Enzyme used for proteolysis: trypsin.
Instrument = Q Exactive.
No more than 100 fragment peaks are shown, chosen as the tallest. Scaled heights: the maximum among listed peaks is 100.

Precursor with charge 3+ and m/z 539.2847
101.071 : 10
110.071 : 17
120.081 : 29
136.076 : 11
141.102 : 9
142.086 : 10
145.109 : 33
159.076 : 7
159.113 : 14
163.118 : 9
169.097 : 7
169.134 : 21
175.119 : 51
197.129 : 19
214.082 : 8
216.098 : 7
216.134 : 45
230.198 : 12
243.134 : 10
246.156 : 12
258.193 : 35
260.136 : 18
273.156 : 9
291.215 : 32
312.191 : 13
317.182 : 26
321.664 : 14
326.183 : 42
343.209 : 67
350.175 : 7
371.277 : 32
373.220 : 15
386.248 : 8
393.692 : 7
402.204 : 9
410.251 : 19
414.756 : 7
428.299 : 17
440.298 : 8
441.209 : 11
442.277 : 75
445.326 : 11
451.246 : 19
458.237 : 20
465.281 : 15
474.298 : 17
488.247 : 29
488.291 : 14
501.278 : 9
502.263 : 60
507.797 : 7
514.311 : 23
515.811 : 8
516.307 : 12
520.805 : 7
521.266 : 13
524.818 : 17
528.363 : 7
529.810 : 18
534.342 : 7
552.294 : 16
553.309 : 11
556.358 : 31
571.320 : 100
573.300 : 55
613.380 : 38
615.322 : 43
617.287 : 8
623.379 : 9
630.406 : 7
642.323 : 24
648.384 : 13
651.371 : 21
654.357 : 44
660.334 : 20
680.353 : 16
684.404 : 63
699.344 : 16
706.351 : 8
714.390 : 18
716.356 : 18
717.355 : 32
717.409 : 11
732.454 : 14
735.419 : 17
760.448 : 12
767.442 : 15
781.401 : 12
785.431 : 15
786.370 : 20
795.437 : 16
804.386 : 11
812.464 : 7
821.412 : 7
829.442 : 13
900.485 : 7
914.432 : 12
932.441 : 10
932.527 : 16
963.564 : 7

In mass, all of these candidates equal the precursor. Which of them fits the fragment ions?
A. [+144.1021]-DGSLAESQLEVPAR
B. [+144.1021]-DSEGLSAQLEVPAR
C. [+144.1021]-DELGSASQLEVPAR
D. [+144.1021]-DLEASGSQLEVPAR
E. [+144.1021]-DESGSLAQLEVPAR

Option D, [+144.1021]-DLEASGSQLEVPAR. Count of matched b and y ions: 11 for A, 10 for B, 12 for C, 15 for D and 10 for E.

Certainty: 99%
Peak identities:
101.071  Q immonium
145.109  tag ion
175.119  y1
216.098  internal-ASG
246.156  y2
260.136  b1
326.183  y3-NH3
343.209  y3
373.220  b2
442.277  y4
502.263  b3
553.309  y5-H2O
571.320  y5
573.300  b4
642.323  b5-H2O
660.334  b5
684.404  y6
699.344  b6-H2O
717.355  b6
786.370  b7-H2O
795.437  y7-NH3
804.386  b7
812.464  y7
914.432  b8-H2O
932.441  b8